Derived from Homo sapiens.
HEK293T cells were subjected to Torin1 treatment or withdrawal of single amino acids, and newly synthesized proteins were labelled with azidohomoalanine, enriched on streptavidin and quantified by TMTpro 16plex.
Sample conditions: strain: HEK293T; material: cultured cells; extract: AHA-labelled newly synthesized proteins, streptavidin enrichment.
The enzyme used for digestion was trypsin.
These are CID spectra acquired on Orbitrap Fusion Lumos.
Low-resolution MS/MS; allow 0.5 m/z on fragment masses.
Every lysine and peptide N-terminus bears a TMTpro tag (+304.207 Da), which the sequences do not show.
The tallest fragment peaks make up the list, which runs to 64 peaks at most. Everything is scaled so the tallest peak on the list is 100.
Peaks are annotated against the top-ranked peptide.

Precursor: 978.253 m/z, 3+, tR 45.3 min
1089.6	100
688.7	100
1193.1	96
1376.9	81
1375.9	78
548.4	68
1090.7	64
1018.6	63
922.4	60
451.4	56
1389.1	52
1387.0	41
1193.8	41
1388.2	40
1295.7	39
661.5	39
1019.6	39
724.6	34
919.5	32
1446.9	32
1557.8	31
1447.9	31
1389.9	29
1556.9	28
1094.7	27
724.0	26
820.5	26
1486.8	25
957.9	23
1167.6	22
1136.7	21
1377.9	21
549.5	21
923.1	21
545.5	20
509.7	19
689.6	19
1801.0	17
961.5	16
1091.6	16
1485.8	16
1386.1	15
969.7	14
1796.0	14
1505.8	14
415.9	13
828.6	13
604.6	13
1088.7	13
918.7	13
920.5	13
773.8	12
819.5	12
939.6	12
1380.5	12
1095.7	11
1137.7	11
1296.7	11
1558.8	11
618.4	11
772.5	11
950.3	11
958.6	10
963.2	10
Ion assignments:
y1 451.4
y2 548.4
y4 1094.7
y5++ 604.6
y7 1375.9
y7++ 688.7
y8 1446.9
y8++ 724.0
y9++ 773.8
y12++ 922.4
y13++ 957.9
y17+++ 772.5
b3 618.4
b7 1018.6
b8 1089.6
b8++ 545.5
b12 1485.8
b13 1556.9
b18++ 1193.1
a5 820.5
b6 or b16++ 919.5
y2 M+1 549.5
b7 M+1 1019.6
b8 M+1 1090.7
y4 M+1 1095.7
y7 M+1 1376.9
y8 M+1 1447.9
b13 M+1 1557.8
Possible peptides: {"QGQETAVAPSLVAPALNKPK isolated at M+1": "moderate, 80%"}